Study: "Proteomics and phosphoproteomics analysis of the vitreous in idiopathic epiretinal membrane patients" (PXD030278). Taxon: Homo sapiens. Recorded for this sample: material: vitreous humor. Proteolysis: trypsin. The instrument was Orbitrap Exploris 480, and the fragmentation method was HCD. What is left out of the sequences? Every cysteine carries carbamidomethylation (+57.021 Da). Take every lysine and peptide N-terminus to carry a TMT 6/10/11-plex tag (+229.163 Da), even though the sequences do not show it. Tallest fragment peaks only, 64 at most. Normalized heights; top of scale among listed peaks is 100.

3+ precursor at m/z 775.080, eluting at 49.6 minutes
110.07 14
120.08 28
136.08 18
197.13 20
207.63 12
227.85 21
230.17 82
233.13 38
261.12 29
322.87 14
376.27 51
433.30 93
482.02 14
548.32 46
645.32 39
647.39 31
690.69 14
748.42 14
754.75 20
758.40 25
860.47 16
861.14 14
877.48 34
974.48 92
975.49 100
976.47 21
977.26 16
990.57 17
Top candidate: GDGWLTDPYVLTEVDGK - near certain
Measured neutral mass: 2322.218 Da
Fragment annotation: 975.49 b7 M+1, 433.30 y2, 974.48 b7, 230.17 cleaved tag, 376.27 y1, 548.32 y3, 645.32 b4, 233.13 int PY-CO, 877.48 y6, 647.39 y4, 261.12 int PY, 758.40 b5, 136.08 imm Y, 990.57 y7